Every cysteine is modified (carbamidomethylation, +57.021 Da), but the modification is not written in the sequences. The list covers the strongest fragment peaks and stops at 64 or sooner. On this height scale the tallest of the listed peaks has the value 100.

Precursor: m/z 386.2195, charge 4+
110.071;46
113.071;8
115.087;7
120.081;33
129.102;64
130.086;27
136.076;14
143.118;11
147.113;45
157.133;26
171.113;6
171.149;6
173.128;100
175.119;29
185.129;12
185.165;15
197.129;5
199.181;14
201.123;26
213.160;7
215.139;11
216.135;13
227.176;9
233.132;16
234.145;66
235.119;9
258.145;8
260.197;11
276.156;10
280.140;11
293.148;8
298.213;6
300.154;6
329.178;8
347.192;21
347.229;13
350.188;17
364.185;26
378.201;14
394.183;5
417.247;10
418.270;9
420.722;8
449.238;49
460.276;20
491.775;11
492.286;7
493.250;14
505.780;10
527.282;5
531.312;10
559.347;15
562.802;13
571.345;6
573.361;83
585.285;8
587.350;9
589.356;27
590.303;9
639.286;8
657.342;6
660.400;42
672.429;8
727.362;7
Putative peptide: AAHGGVPHLGINAISK [99%]
Mods: none | Elemental formula: C68H112N22O19 | Monoisotopic mass: 1540.8474 Da | Cleavages seen: 11 of 15 | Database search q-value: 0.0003 | Observed mass: 1540.849 Da
Explained peaks:
- 234.145: y2
- 129.102: y1-H2O
- 449.238: b10++
- 110.071: imm. H
- 147.113: y1
- 130.086: y1-NH3
- 364.185: b8++
- 201.123: y4-NH3++
- 493.250: b6
- 347.229: y3
- 562.802: b12++
- 216.135: y2-H2O
- 280.140: b3
- 505.780: b11++
- 590.303: b7
- 418.270: y4
- 258.145: y5-NH3++
- 727.362: b8
- 115.087: a2
- 394.183: b5

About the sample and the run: Enzymatic digestion was performed using trypsin. Data were collected with HCD fragmentation on Orbitrap Exploris 480.